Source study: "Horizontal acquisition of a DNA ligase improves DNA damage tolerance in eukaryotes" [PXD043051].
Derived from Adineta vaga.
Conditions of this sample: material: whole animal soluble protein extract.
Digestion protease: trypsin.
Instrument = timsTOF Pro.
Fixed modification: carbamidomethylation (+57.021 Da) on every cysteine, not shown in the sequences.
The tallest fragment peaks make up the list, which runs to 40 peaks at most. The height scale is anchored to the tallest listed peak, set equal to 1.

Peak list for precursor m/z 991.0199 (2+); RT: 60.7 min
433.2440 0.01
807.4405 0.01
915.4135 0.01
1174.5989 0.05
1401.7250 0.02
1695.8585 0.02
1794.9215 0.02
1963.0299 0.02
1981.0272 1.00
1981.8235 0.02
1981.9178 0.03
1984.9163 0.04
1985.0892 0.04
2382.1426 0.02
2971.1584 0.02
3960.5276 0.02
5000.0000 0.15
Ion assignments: 433.2440: b4 | 807.4405: b8 | 1174.5989: y10 | 1401.7250: y13 | 1695.8585: y15 | 1794.9215: y16 | 1981.0272: parent
Match: VSVFFGGLPTKNDEETLK
Confidence: 0.90
Other contenders: n/a
Mods: none; Chemical formula: C90H141N21O29; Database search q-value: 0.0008; Residues whose order the peaks leave open: V1-S2, G6-L8, P9-K18